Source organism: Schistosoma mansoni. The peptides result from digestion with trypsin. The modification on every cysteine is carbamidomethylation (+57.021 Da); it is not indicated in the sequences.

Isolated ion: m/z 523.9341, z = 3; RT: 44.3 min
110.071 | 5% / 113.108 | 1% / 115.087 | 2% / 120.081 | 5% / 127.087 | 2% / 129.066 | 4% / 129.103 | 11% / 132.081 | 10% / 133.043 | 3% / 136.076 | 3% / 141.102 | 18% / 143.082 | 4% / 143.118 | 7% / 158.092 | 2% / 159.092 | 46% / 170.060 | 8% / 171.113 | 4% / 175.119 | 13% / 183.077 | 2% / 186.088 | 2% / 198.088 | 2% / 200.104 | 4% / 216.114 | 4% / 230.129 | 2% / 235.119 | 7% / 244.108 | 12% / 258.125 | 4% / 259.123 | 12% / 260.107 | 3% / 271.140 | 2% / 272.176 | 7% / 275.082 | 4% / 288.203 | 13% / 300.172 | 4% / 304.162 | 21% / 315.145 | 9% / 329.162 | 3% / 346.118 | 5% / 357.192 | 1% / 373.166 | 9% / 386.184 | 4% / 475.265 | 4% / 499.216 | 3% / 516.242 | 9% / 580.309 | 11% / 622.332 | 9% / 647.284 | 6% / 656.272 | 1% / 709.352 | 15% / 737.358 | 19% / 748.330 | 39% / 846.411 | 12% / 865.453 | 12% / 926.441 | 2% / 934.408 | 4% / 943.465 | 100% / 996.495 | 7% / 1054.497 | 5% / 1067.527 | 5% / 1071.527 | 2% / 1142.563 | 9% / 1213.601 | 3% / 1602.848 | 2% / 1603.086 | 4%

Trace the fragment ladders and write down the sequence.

Precursor at m/z 523.9341 and 3+, hence neutral mass 1568.780 Da.

y fragments, read from the C-terminus, starting with one water and one proton (19.018):
y1 175.119: +156.101 = R
y2 288.203: +113.084 = L/I
y4 580.309: +292.106 = a gap that may be E + Y (this step gives no order)
y5 709.352: +129.043 = E
y6 846.411: +137.059 = H
y7 943.465: +97.054 = P
y8 1071.527: +128.062 = Q
y9 1142.563: +71.036 = A
y10 1213.601: +71.038 = A
Last y ion to whole peptide (MH+): 356.19 = a gap that this step does not resolve

b ions in order from the N-terminus, measured from a proton (1.007):
b2 171.113: +170.106 = a gap that may be A + V, or G + L/I (this step gives no order)
b3 357.192: +186.079 = W

The steps fix (170.106 Da)WAAQPHE(292.106 Da)LR, where a mass stands for residues that they leave open. I and L are not distinguished.

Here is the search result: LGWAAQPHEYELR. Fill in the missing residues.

LG accounts for the 170.106 gap (calc. 170.106).
YE accounts for the 292.106 gap (calc. 292.106).
Peptide mass: 1568.774 Da (calculated).

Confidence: secure
Assigned peaks: 175.119 is y1+; 288.203 is y2+; 580.309 is y4+; 709.352 is y5+; 846.411 is y6+; 943.465 is y7+; 1071.527 is y8+; 1142.563 is y9+; 1213.601 is y10+; 171.113 is b2+; 357.192 is b3+; 158.092 is y1-NH3+; 926.441 is y7-NH3+; 1054.497 is y8-NH3+; 143.118 is a2+; 115.087 is internal AA-CO; 143.082 is internal AA; 200.104 is internal AQ; 216.114 is internal GW-CO; 230.129 is internal WA-CO; 235.119 is internal PH; 244.108 is internal GW; 258.125 is internal WA; 271.140 is internal AAQ; 315.145 is internal GWA; 329.162 is internal WAA; 386.184 is internal GWAA; 656.272 is internal PHEYE; 110.071 is imm. H; 136.076 is imm. Y; 159.092 is imm. W
Probably co-isolated: GAVCNAMKDFTQAR [z=3] - 129.066 is b2+; 475.265 is y4+; 622.332 is y5+; 737.358 is y6+; 865.453 is y7+; 996.495 is y8+; 1067.527 is y9+